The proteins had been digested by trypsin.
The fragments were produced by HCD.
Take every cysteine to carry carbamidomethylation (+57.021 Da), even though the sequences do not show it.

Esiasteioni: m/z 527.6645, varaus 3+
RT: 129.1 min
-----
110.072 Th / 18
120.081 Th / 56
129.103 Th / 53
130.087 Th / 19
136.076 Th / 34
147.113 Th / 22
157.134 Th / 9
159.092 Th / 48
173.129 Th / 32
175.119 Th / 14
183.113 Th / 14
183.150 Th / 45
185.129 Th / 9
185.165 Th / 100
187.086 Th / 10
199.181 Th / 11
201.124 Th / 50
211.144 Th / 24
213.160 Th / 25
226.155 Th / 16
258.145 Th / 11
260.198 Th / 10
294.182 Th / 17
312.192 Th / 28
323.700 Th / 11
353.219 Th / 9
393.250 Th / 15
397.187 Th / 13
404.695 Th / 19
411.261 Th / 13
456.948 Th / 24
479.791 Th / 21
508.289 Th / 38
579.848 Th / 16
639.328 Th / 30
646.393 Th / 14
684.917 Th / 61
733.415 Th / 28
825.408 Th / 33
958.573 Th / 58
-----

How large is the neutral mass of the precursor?
Take the m/z, subtract 1.00728, multiply what remains by 3, and you get 1579.972 Da.

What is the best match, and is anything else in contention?
VLPITVPKSPAFALK
Estimated confidence: confident, 99%
Lower-ranked matches: none in contention

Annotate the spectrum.
m/z 185.165: a2
m/z 684.917: y13++
m/z 958.573: y9
m/z 120.081: imm(F)
m/z 129.103: y1-H2O
m/z 201.124: internal TV
m/z 183.150: internal LP-CO
m/z 173.129: internal TV-CO
m/z 312.192: internal PIT
m/z 213.160: b2
m/z 211.144: internal LP
m/z 456.948: y13+++
m/z 147.113: y1
m/z 479.791: y9++
m/z 130.087: y1-NH3
m/z 294.182: internal PIT-H2O
m/z 226.155: internal PK
m/z 579.848: y11++
m/z 646.393: y6
m/z 183.113: internal TV-H2O
m/z 411.261: internal PITV
m/z 323.700: y6++
m/z 260.198: y2
m/z 157.134: internal AL-CO
m/z 185.129: internal AL